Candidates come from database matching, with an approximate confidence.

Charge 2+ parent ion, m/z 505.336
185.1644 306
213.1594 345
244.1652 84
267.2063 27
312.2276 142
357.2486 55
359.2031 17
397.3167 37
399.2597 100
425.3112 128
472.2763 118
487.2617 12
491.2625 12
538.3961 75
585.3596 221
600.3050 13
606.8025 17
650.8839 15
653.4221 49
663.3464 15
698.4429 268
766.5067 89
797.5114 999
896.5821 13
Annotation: {"185.1644": "a2", "213.1594": "b2", "244.1652": "y2", "312.2276": "b3", "357.2486": "y3", "397.3167": "a4", "399.2597": "y7^2", "425.3112": "b4", "472.2763": "y4", "538.3961": "b5", "585.3596": "y5", "653.4221": "b6", "698.4429": "y6", "766.5067": "b7", "797.5114": "y7", "896.5821": "y8"}
Best candidate: LVVLLDLPK
Conf.: 0.99
PTMs: none
Molecular formula: C49H88N10O12
Calculated mass: 1008.6583 Da
Intensity explained: 96%
Residues the ladder does not order: P8-K9

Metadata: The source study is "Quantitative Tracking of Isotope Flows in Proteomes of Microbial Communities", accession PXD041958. Digest: trypsin. Mass spectrometer: LTQ Orbitrap Velos. Fragmentation method: CID.